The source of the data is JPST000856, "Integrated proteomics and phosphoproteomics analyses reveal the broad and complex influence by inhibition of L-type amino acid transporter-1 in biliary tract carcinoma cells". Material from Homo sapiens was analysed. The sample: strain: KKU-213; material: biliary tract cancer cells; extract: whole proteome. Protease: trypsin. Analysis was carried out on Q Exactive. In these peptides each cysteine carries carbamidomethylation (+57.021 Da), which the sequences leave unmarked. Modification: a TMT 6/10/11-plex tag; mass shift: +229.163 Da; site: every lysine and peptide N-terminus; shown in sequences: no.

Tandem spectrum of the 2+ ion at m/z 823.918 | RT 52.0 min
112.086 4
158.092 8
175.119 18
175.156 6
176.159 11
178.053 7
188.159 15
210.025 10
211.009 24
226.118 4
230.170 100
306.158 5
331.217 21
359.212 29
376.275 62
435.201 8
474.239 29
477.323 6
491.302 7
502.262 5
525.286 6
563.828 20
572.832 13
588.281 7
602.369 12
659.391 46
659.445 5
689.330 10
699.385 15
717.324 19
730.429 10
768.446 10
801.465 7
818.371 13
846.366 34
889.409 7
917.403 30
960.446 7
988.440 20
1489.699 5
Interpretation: EDGGEEAAPADK, 0.99
Matched intensity: 68%; Cleavages seen: 9 of 11; Protein's organism: Homo sapiens; Observed mass: 1645.821 Da
Fragment assignments: 230.170 [whole tag], 331.217 [a1+], 359.212 [b1+], 376.275 [y1+], 474.239 [b2+], 491.302 [y2+], 588.281 [b4+], 659.391 [y4+], 689.330 [a5+], 717.324 [b5+], 730.429 [y5+], 801.465 [y6+], 818.371 [a6+], 846.366 [b6+], 889.409 [a7+], 917.403 [b7+], 960.446 [a8+], 988.440 [b8+]